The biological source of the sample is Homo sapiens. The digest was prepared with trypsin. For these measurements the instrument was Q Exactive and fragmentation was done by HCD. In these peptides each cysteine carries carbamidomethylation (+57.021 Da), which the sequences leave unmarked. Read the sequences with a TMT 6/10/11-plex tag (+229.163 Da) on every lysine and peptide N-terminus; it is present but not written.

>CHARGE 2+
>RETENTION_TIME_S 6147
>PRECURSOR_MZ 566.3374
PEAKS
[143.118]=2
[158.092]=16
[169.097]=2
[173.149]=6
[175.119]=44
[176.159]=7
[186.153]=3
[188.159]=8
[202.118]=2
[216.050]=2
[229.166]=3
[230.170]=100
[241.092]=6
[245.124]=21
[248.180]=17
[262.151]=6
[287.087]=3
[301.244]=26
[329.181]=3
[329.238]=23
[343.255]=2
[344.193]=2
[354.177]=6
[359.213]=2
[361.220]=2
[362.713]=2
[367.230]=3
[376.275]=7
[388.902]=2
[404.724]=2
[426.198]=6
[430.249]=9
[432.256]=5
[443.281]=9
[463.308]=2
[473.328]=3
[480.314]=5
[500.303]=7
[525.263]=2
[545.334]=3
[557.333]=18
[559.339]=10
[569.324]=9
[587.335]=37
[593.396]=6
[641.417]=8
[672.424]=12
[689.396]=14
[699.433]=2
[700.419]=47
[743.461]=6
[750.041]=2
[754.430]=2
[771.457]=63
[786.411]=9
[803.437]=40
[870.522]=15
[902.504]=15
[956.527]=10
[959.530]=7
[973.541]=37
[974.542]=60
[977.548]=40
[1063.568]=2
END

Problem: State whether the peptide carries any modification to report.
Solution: None.

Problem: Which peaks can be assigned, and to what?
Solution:
mz,ion
158.092,y1-NH3
175.119,y1
230.170,tag ion
245.124,y2-NH3
262.151,y2
301.244,a1
329.181,GSLA internal
329.238,b1
344.193,y3-NH3
361.220,y3
432.256,y4
443.281,b2
500.303,b3
557.333,prec-H2O^2
559.339,a4
569.324,b4-H2O
587.335,b4
672.424,a5
689.396,y7
700.419,b5
743.461,a6
754.430,b6-NH3
771.457,b6
786.411,y8-NH3
803.437,y8
870.522,b7

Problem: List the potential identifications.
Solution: VNGSLAVSR (99%)

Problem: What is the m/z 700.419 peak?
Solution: The identity of the m/z 700.419 peak is b5: the first 5 residues (VNGSL), charge 1+.

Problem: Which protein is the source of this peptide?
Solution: Protein phosphatase 1A (PPM1A, P35813), residues 187 to 195 (shared; other genes: 1).

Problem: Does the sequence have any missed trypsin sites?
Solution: Count: 0.

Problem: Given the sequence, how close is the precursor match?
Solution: With a calculated m/z of 566.3378, the error comes to -0.7 ppm.